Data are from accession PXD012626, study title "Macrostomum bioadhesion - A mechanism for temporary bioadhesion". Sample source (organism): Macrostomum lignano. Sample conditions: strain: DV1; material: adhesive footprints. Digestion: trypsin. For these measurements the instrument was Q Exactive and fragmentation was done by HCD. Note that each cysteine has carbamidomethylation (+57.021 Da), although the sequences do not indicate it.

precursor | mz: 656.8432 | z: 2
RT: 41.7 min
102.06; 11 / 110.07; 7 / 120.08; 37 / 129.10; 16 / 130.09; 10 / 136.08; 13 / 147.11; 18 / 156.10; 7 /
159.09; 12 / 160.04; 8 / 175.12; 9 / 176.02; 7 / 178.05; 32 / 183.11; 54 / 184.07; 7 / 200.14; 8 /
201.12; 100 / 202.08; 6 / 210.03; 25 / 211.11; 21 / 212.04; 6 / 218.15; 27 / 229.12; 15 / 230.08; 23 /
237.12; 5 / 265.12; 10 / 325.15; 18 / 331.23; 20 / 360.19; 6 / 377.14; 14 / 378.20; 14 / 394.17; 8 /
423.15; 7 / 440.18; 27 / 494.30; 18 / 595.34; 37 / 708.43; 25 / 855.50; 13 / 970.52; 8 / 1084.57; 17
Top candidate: EVNDFITYLAK
Posterior probability: 0.99
Formula: C61H93N13O19
Share of listed intensity explained: 74%
Bonds covered: 9 of 10
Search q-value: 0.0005
Order not shown by the fragments: E1-V2
Peak annotations:
102.06  a1
120.08  Imm-F
129.10  y1-H2O
130.09  y1-NH3
136.08  Imm-Y
147.11  y1
200.14  y2-H2O
201.12  a2
202.08  int. ND-CO
211.11  b2-H2O
218.15  y2
229.12  b2
230.08  int. ND
237.12  int. TY-CO
265.12  int. TY
325.15  b3-H2O
331.23  y3
360.19  int. ITY-H2O
377.14  int. NDF
378.20  int. ITY
440.18  b4-H2O
494.30  y4
595.34  y5
708.43  y6
855.50  y7
970.52  y8
1084.57  y9